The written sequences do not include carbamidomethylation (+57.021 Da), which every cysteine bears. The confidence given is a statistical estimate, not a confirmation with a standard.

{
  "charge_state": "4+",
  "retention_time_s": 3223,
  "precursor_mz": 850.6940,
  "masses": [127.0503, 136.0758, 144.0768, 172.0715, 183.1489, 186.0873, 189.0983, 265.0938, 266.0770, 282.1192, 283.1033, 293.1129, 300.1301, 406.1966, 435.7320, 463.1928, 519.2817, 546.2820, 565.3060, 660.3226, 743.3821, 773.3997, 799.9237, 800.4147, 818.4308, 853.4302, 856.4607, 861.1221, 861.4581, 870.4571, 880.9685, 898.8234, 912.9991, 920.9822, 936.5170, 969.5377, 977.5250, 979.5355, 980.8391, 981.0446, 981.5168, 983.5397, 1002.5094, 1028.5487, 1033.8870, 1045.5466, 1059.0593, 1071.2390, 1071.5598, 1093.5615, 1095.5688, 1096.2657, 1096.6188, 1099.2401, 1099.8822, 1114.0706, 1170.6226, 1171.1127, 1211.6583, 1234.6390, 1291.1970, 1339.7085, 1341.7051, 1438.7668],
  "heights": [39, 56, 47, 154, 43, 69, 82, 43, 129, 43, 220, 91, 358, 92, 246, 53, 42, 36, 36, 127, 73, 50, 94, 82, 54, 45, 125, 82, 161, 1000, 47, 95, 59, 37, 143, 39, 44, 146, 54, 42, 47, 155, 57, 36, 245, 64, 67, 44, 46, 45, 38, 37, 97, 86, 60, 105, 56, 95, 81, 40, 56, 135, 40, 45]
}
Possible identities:
* NGQYELIIQLHEKEQHVQDIIPINSHFR as its M+1 isotope | 90%
Mods: none
Molecular formula: C152H236N44O45
Share of listed intensity explained: 72%
Protein: Inositol polyphosphate 5-phosphatase OCRL (OCRL, Q01968)
Precursor neutral mass: 3398.747 Da (M+1 peak)
Ions assigned: 546.2820 [y4], 660.3226 [y5 +N], 773.3997 [y6 +I], 870.4571 [y7 +P], 435.7320 [y7++], 983.5397 [y8 +I], 1096.6188 [y9 +I], 1211.6583 [y10 +D], 1339.7085 [y11 +Q], 1438.7668 [y12 +V], 1045.5466 [y17++], 1114.0706 [y18++ +H], 1170.6226 [y19++ +L], 1234.6390 [y20++ +Q], 1291.1970 [y21++ +I], 861.1221 [y21+++], 898.8234 [y22+++ +I], 936.5170 [y23+++ +L], 979.5355 [y24+++ +E], 1033.8870 [y25+++ +Y], 1095.5688 [y27+++ +GQ], 172.0715 [b2 +NG], 300.1301 [b3 +Q], 463.1928 [b4 +Y], 980.8391 [b25+++], 853.4302 [y7-NH3], 282.1192 [b3-H2O], 283.1033 [b3-NH3], 144.0768 [a2], 186.0873 [internal-GQ], 293.1129 [internal-YE], 406.1966 [internal-YEL], 519.2817 [internal-YELI], 136.0758 [imm Y], 861.4581 [y21+++ 13C]

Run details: This one is from Homo sapiens. For digestion, trypsin was used. Peptide fragmentation: HCD.